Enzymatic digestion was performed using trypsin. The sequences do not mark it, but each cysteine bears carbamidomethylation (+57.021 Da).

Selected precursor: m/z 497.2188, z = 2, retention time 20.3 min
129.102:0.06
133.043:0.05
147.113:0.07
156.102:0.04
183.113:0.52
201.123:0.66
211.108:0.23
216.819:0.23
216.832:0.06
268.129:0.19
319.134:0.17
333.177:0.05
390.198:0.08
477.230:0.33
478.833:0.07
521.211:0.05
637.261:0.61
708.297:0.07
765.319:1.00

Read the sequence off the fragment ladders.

With a charge of 2+, the precursor at m/z 497.2188 amounts to 992.423 Da as a neutral molecule.

The y series goes from the C-terminus, and its starting value is water plus a proton (19.018):
y1 147.113: +128.095 = K
y(n) 333.177: +186.064 = a gap consistent with W, or A + D, or E + G
y(n) 390.198: +57.021 = G
y(n) 477.230: +87.032 = S
y(n) 637.261: +160.031 = C(+57.02)
y(n) 708.297: +71.036 = A
y(n) 765.319: +57.022 = G
From the last y ion to the intact peptide (MH+): 228.11 = a gap consistent with D + L/I, or E + V, or M + P

These steps get as far as <gap 228.11>GACSG<gap 186.064>K, leaving the gaps open.

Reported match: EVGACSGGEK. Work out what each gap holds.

EV accounts for the 228.11 gap (calc. 228.111).
GE accounts for the 186.064 gap (calc. 186.064).
The peptide's calculated mass is 992.423 Da.

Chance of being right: 0.99
Peak identities: y1 = 147.11, y3 = 333.18, y4 = 390.20, y5 = 477.23, y6 = 637.26, y6^2 = 319.13, y7 = 708.30, y8 = 765.32, y1-18 = 129.10, b2-18 = 211.11, b3-18 = 268.13, a2 = 201.12, imm C(cam) = 133.04